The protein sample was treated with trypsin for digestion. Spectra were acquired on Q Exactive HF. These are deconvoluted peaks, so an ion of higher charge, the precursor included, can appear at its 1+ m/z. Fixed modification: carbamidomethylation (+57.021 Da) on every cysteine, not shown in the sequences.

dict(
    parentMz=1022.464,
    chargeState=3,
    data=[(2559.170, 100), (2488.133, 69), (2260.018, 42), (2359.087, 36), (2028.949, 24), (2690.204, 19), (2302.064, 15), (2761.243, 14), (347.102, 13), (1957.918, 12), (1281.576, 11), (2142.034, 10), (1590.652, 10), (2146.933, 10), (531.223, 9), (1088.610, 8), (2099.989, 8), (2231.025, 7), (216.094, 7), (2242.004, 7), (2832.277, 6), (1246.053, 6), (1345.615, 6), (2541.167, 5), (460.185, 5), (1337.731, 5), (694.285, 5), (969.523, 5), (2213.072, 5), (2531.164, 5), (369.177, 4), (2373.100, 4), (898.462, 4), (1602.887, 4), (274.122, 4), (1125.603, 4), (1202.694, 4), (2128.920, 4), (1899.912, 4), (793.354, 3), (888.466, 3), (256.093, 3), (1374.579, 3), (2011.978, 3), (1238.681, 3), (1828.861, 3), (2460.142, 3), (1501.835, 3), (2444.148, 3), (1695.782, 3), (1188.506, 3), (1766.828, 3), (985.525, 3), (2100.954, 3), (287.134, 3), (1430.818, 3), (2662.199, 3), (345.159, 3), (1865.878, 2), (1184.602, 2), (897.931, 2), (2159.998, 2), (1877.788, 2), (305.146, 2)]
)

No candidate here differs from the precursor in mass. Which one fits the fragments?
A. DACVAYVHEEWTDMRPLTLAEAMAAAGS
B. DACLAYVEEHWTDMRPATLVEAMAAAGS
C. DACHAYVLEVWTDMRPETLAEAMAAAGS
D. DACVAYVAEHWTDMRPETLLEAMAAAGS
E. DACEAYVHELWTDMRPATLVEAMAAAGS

Answer: B (DACLAYVEEHWTDMRPATLVEAMAAAGS). b and y ions matched in the spectrum: 9 for A, 19 for B, 9 for C, 9 for D and 15 for E.

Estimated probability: 99%
Interpreted peaks: y4 305.146, b3 347.102, b4 460.185, b5 531.223, b6 694.285, b7 793.354, b10 1188.506, b11 1374.579, b13 1590.652, b15 1877.788, b18 2146.933, b19 2260.018, b20 2359.087, b21 2488.133, b22 2559.170, b23 2690.204, b23++ 1345.615, b24 2761.243, b25 2832.277, y4-H2O 287.134, b18-H2O 2128.920, b19-H2O 2242.004, b22-H2O 2541.167, a21 2460.142, a22 2531.164, a23 2662.199, internal CL 274.122, internal ACL 345.159